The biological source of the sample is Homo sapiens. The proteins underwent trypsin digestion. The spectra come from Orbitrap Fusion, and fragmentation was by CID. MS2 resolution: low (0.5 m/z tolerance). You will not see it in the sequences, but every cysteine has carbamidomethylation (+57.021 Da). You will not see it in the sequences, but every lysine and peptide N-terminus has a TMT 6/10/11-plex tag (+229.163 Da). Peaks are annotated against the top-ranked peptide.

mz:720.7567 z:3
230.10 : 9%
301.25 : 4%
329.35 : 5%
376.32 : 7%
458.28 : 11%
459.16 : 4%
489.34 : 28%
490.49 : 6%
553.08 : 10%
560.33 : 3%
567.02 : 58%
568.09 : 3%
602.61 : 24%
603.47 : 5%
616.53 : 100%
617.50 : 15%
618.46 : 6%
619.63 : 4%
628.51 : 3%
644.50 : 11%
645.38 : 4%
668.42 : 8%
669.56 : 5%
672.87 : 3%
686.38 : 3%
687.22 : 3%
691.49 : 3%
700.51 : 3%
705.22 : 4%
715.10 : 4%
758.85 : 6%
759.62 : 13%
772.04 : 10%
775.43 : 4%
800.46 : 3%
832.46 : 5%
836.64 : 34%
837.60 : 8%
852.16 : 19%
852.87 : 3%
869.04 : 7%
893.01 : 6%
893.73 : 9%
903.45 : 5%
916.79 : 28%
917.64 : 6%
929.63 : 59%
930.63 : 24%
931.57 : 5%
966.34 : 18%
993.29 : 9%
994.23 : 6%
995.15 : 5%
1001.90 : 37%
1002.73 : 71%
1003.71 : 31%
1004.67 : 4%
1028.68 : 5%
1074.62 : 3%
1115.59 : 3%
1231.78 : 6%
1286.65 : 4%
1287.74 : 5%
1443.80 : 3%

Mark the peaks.
376.32: y1, 489.34: y2, 832.46: y5, 929.63: y6, 1028.68: y7, 852.16: y11^2+, 916.79: y12^2+, 329.35: b1, 458.28: b2, 644.50: b4, 775.43: b5, 567.02: b6^2+, 1231.78: b7, 616.53: b7^2+, 1443.80: b9, 772.04: b10^2+, 836.64: b11^2+, 893.01: b12^2+, 700.51: y4-NH3, 301.25: a1, 459.16: b2 M+1, 490.49: y2 M+1, 645.38: b4 M+1, 930.63: y6 M+1

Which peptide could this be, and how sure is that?
VEGEMKVPDVEIK 0.99

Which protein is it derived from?
Neuroblast differentiation-associated protein AHNAK (AHNAK, Q09666), residues 1220 to 1232.

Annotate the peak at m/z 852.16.
The identity of the m/z 852.16 peak is y11^2+: the last 11 residues (GEMKVPDVEIK), charge 2+.

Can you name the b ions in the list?
b1, b2, b4, b5, b6, b7, b9, b10, b11 and b12.